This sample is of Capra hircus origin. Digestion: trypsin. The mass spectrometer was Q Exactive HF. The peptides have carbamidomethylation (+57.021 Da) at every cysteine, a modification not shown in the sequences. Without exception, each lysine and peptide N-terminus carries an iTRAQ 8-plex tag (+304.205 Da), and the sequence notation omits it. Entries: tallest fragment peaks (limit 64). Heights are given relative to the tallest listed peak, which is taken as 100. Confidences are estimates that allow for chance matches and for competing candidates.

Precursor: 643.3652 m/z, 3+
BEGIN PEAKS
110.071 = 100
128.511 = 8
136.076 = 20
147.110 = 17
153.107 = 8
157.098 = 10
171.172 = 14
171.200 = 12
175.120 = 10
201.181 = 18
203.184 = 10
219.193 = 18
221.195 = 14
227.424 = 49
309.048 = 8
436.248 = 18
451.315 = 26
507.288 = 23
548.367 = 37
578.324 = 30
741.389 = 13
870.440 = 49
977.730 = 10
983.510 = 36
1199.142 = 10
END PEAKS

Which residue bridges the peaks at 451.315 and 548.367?
Between the peaks lies a gap of 97.052, matching proline (P), for which the residue mass is 97.053.

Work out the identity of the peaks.
y1 at 451.315 | y2 at 548.367 | b1 at 436.248 | b2 at 507.288 | b3 at 578.324 | b4 at 741.389 | b6 at 983.510 | imm(H) at 110.071 | imm(Y) at 136.076

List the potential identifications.
1) MAAYELLHFPK | confident, 99%

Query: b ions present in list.
b1, b2, b3, b4 and b6.

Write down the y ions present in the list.
y1 and y2.

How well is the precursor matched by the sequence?
Theoretical m/z = 643.3690, thus error = -5.9 ppm.